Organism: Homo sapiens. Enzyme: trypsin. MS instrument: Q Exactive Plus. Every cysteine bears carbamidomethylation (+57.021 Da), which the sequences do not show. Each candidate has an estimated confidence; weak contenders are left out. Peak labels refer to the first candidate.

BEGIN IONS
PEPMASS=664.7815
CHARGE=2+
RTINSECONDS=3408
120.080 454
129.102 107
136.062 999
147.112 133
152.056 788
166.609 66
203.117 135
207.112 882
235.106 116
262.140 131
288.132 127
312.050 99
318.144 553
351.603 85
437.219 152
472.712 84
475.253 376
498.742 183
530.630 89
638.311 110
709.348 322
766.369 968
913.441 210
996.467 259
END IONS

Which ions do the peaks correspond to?
147.112 -> y(1) | 262.140 -> y(2) | 475.253 -> y(5) | 638.311 -> y(6) | 709.348 -> y(7) | 766.369 -> y(8) | 913.441 -> y(9) | 235.106 -> b(2) | 129.102 -> y(1)-H2O | 996.467 -> y(10)-H3PO4 | 498.742 -> y(10)-H3PO4++ | 318.144 -> b(3)-H3PO4 | 207.112 -> a(2) | 120.080 -> immonium F

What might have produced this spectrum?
{"SFT(ph)FGAYGGVDK": "confident"}